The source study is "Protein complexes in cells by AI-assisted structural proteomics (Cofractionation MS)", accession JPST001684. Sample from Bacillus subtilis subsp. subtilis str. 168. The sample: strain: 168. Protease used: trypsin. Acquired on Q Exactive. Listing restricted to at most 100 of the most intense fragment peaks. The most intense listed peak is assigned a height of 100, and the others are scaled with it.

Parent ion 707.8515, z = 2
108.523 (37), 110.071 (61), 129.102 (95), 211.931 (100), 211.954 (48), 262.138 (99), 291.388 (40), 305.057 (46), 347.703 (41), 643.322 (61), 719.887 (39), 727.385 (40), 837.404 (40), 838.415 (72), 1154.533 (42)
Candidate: VINNHPYVSEDK 90%
Modified residues: none
Chemical formula: C62H95N17O21
Theoretical neutral mass: 1413.6888 Da
Error: -0.3 ppm
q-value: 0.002
Protein's organism: Bacillus subtilis
Neutral mass: 1413.688 Da
Order taken from the database: V1-H5, P6-Y7, V8-E10, D11-K12
Peak annotations: 110.071 is immonium H; 129.102 is y1-H2O; 262.138 is y2; 837.404 is y7; 838.415 is b7